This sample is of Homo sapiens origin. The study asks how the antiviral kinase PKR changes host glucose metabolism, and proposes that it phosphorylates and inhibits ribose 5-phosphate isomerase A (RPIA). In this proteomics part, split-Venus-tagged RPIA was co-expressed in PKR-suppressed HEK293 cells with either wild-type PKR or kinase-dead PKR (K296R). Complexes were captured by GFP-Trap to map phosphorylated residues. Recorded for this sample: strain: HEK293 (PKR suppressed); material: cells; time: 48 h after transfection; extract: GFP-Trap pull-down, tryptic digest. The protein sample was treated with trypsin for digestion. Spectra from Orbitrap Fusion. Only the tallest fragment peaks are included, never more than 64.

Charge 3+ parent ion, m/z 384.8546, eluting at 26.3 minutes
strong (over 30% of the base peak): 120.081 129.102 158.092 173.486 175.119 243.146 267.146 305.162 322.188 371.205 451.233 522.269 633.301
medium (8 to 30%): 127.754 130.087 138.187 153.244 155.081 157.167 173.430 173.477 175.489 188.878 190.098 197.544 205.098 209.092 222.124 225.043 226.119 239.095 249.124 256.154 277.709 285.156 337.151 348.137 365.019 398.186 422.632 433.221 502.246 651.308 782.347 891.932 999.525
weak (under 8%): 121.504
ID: NKQMEAEFR [99%]
Modified residues: none
Formula: C48H77N15O16S
Calculated monoisotopic mass: 1151.5393 Da
Precursor mass error: +2.3 ppm
Explained intensity: 54%
Bonds covered: 7 of 8
Source protein: Endoribonuclease Dicer (DICER1, Q9UPY3)
Location: 491-499
Organism: Homo sapiens
Precursor neutral mass: 1151.542 Da
Residues the ladder does not order: N1-K2
Labelled peaks: 120.081 (immonium F); 158.092 (y1-NH3); 175.119 (y1); 226.119 (y3^2); 243.146 (b2); 305.162 (y2-NH3); 322.188 (y2); 371.205 (b3); 433.221 (y3-H2O); 451.233 (y3); 502.246 (b4); 522.269 (y4); 633.301 (y5-H2O); 651.308 (y5); 782.347 (y6)